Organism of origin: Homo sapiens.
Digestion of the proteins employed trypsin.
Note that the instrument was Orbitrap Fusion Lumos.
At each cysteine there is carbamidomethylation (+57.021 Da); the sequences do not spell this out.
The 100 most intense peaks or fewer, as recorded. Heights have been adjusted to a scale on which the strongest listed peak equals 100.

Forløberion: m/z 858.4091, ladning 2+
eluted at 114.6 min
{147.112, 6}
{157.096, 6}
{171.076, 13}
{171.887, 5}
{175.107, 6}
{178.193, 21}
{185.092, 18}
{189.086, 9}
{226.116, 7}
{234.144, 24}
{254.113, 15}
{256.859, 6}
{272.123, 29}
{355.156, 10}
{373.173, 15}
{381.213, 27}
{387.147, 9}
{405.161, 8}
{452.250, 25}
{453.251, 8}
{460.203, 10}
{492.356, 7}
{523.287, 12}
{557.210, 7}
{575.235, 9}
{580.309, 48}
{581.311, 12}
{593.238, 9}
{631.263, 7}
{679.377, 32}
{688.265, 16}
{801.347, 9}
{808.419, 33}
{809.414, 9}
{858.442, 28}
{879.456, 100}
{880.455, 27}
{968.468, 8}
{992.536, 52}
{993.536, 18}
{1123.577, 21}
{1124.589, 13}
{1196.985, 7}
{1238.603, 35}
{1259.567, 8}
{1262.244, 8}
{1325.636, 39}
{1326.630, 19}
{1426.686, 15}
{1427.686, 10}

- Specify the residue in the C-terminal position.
  K, lysine.

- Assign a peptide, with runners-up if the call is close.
  STTTSDMIAEVGAAFSK
Est. probability: 99%
Next best: -

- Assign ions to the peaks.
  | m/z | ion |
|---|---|
| 147.112 | y1+ |
| 157.096 | internal VG |
| 171.076 | b2-H2O+ |
| 189.086 | b2+ |
| 234.144 | y2+ |
| 272.123 | b3-H2O+ |
| 373.173 | b4-H2O+ |
| 381.213 | y3+ |
| 405.161 | internal TTSD |
| 452.250 | y4+ |
| 453.251 | y4+ iso1 |
| 460.203 | b5-H2O+ |
| 523.287 | y5+ |
| 575.235 | b6-H2O+ |
| 580.309 | y6+ |
| 581.311 | y6+ iso1 |
| 593.238 | b6+ |
| 679.377 | y7+ |
| 808.419 | y8+ |
| 879.456 | y9+ |
| 880.455 | y9+ iso1 |
| 992.536 | y10+ |
| 993.536 | y10+ iso1 |
| 1123.577 | y11+ |
| 1124.589 | y11+ iso1 |
| 1238.603 | y12+ |
| 1325.636 | y13+ |
| 1326.630 | y13+ iso1 |
| 1426.686 | y14+ |
| 1427.686 | y14+ iso1 |

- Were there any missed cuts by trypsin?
  No, none.

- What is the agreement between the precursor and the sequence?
  Calculation gives m/z 858.4115, hence an error of -2.7 ppm.